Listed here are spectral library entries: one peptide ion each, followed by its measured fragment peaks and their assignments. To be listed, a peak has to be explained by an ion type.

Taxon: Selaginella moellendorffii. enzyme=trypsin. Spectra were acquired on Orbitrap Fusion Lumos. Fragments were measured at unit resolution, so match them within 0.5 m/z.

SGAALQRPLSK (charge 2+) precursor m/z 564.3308
981.7	21 <b10>
912.8	16 <y8>
894.7	28 <b9>
842.8	15 <y7 isotope>
841.7	40 <y7>
729.6	22 <y6 isotope>
728.6	49 <y6>
685.6	13 <b7 isotope>
684.5	32 <b7>
601.6	13 <y5 isotope>
600.5	40 <y5>
555.2	100 <p-H2O²⁺>
528.6	10 <b6>
521.0	18 <y10²⁺>
457.0	21 <y8²⁺>
444.4	25 <y4>
421.4	12 <y7²⁺>
Chance of being right: 99%